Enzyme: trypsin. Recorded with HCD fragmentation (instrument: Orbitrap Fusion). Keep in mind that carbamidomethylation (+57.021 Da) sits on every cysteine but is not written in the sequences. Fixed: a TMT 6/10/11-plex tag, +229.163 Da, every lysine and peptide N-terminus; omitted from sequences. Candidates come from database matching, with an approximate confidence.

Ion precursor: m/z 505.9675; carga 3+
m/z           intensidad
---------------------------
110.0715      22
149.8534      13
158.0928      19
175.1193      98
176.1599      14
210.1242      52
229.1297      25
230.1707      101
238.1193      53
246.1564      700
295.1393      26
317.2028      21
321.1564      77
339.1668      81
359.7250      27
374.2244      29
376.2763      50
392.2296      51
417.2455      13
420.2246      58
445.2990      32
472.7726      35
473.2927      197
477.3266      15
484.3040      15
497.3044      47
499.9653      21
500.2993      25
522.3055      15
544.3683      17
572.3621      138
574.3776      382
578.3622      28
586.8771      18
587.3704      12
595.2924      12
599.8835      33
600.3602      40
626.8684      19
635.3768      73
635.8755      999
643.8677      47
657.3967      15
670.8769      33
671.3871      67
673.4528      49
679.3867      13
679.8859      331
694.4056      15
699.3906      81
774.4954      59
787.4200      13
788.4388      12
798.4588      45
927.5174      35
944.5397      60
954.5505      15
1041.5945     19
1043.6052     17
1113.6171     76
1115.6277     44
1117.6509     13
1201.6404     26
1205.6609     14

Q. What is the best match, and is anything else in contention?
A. SGVVPEKDAR
Probability correct: 0.99
Other contenders: none close

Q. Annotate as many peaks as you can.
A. 635.8755 b8^2 | 246.1564 y2 | 473.2927 b3 | 572.3621 b4 | 230.1707 tag ion | 175.1193 y1 | 699.3906 internal PEKD | 671.3871 b9^2 | 944.5397 y6 | 798.4588 b6 | 472.7726 y6^2 | 927.5174 y6-NH3 | 445.2990 a3 | 374.2244 b2 | 578.3622 b7^2 | 359.7250 y4^2 | 229.1297 y2-NH3 | 500.2993 parent-H2O^3 iso1 | 499.9653 parent-H2O^3 | 317.2028 b1 | 158.0928 y1-NH3 | 626.8684 b8-H2O^2 | 544.3683 a4 | 1043.6052 y7 | 522.3055 y7^2

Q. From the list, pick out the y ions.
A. y1, y2, y4, y6 and y7.